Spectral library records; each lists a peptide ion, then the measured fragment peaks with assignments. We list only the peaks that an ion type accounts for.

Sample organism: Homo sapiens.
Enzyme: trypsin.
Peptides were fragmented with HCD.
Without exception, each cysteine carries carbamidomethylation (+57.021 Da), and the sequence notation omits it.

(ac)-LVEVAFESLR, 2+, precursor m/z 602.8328
102.055 4 Imm-E
112.087 1 Imm-R-NH3
120.081 17 Imm-F
128.107 100 a1
143.118 3 internal-VA-CO
158.092 5 y1-NH3
171.113 3 internal-VA
173.129 3 internal-SL-CO
175.119 20 y1
191.118 3 internal-AF-CO
201.124 11 internal-SL
219.113 4 internal-AF
227.176 74 a2
229.118 8 internal-VE
237.160 6 b2-H2O
255.170 30 b2
271.175 4 y2-NH3
277.118 3 internal-FE
282.146 2 internal-EVA-H2O
288.203 5 y2
300.155 4 internal-EVA
348.155 2 internal-AFE
358.209 5 y3-NH3
375.236 14 y3
384.213 18 b3
487.254 2 y4-NH3
504.279 8 y4
651.347 18 y5
705.361 2 y6-NH3
722.384 41 y6
821.452 32 y7
932.486 8 y8-H2O
950.495 64 y8
1049.564 11 y9
Estimated probability: 0.99

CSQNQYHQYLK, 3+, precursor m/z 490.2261
101.071 19 Imm-Q
110.071 100 Imm-H
129.102 68 y1-H2O
130.086 46 y1-NH3
133.043 44 a1
136.075 43 Imm-Y
147.112 57 y1
216.097 5 internal-SQ
220.075 20 a2
242.185 5 y2-H2O
243.108 6 internal-QN
248.070 11 b2
260.196 29 y2
266.122 5 internal-HQ
301.128 5 internal-YH
344.691 6 y5^2+
423.256 5 y3
429.186 7 internal-QYH
514.702 7 b8-H2O^2+
547.277 5 y8^2+
551.315 7 y4
602.789 7 y9-NH3^2+
688.374 13 y5
851.428 5 y6
Estimated probability: 0.99

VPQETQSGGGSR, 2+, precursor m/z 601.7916
169.133 21 a2
175.119 14 y1
197.128 11 b2
198.123 16 internal-PQ-CO
226.118 50 internal-PQ
230.113 6 internal-TQ
258.108 7 internal-QE
307.177 5 b3-H2O
325.186 6 b3
355.160 28 internal-PQE
376.194 4 y4
433.214 18 y5
454.227 6 b4
456.207 7 internal-PQET
494.725 21 y10-H2O^2+
503.222 4 y6-NH3
503.730 6 y10^2+
520.246 38 y6
543.252 15 y11-H2O^2+
543.744 34 y11-NH3^2+
552.256 100 y11^2+
584.270 4 internal-PQETQ
631.279 8 y7-NH3
648.304 25 y7
749.353 62 y8
860.384 8 y9-H2O
861.375 6 y9-NH3
878.394 99 y9
988.442 9 y10-H2O
989.427 20 y10-NH3
1006.453 62 y10
1103.502 12 y11
Estimated probability: 0.99